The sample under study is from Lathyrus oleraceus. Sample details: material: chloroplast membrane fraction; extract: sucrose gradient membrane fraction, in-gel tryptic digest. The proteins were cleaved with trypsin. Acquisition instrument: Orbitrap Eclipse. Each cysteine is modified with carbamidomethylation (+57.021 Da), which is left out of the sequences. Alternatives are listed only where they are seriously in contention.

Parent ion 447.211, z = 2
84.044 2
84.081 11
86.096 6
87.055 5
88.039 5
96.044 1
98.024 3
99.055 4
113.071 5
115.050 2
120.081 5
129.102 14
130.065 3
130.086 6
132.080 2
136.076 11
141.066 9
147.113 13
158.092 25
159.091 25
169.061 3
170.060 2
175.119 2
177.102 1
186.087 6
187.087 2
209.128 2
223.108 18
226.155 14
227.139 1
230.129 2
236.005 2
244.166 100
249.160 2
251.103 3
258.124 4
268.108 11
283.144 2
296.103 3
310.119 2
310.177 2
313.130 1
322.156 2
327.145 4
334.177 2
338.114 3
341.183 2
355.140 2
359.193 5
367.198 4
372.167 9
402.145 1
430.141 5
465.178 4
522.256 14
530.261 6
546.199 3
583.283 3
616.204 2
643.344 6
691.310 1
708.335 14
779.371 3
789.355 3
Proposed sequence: NAWYDPK
Match probability: 0.99
Other contenders: -
Calculated mass: 892.4079 Da
Share of listed intensity explained: 68%
Bond coverage: 6 of 6
Measured neutral mass: 892.407 Da
Assignments: 147.113 (y1); 244.166 (y2); 359.193 (y3); 522.256 (y4); 708.335 (y5); 779.371 (y6); 186.087 (b2); 372.167 (b3); 129.102 (y1-H2O); 130.086 (y1-NH3); 226.155 (y2-H2O); 227.139 (y2-NH3); 341.183 (y3-H2O); 691.310 (y5-NH3); 169.061 (b2-NH3); 355.140 (b3-NH3); 87.055 (a1); 158.092 (a2); 230.129 (internal AW-CO); 258.124 (internal AW); 465.178 (internal WYD); 84.081 (imm K-NH3); 88.039 (imm D); 136.076 (imm Y); 159.091 (imm W)